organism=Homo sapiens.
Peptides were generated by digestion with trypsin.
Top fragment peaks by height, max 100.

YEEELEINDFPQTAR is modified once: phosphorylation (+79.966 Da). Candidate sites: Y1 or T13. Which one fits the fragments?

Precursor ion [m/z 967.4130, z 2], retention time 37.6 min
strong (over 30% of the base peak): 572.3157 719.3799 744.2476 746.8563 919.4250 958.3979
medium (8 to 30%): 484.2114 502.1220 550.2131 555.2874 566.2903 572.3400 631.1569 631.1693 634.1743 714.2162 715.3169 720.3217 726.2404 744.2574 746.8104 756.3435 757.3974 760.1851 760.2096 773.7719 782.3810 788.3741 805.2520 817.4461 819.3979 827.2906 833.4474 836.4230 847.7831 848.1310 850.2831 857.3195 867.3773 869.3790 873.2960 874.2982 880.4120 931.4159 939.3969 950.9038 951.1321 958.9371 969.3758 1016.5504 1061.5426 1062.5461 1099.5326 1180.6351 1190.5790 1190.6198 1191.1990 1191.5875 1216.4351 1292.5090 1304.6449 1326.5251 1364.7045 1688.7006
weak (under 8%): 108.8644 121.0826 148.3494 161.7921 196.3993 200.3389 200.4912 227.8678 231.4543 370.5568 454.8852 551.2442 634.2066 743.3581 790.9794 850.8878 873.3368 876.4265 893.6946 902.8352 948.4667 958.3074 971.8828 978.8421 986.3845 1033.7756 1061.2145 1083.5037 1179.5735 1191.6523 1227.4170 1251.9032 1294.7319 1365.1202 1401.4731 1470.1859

y5 at 572.3157, y6 at 719.3799 and b5 at 744.2476: consistent with Y1, not with T13. The site of modification is Y1; the peptide is Y(ph)EEELEINDFPQTAR.

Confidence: 99%
Fragment ions:
ion	m/z
y5	572.3157
y6	719.3799
y8	948.4667
y9	1061.5426
y10	1190.5790
b3	502.1220
b4	631.1693
b5	744.2476
b6	873.2960
b7	986.3845
b13	1688.7006
y5-17	555.2874
y8-17	931.4159
b5-18	726.2404
prec-18^2	958.3979
b6 M+1	874.2982
y10 M+1	1191.5875